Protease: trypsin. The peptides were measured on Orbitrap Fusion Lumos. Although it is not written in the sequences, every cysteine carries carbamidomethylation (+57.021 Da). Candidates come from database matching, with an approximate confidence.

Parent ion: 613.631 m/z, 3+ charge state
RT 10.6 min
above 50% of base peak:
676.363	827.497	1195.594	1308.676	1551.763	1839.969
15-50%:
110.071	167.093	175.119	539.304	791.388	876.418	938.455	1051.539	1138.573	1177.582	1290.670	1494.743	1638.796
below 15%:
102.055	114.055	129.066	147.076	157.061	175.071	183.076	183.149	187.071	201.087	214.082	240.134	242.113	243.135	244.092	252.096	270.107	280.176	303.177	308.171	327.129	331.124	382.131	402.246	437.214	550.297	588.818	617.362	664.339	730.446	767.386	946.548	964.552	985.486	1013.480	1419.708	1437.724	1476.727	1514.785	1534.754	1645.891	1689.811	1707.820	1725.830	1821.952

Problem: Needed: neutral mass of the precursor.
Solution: The value is 1837.871 Da, the product of (m/z − 1.00728) and 3.

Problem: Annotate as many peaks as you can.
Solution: {"175.119": "y1", "303.177": "y2", "402.246": "y3", "539.304": "y4", "676.363": "y5", "791.388": "y6", "938.455": "y7", "1051.539": "y8", "1138.573": "y9", "1195.594": "y10", "1308.676": "y11", "1437.724": "y12", "1494.743": "y13", "1551.763": "y14", "1638.796": "y15", "1725.830": "y16", "114.055": "b1", "201.087": "b2", "1177.582": "y10-H2O", "1290.670": "y11-H2O", "1419.708": "y12-H2O", "1476.727": "y13-H2O", "767.386": "y14-H2O++", "1707.820": "y16-H2O", "183.076": "b2-H2O", "270.107": "b3-H2O", "327.129": "b4-H2O", "147.076": "internal SS-CO", "157.061": "internal SS-H2O", "175.071": "internal SS", "187.071": "internal GE", "243.135": "internal EL", "244.092": "internal GGE", "331.124": "internal SGGE", "102.055": "immonium E", "110.071": "immonium H"}

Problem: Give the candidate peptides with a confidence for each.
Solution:
1. (+42.01)-ASSGGELGSLFDHHVQR	99%

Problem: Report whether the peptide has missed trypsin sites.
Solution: No.

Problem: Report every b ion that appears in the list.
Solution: b1 and b2.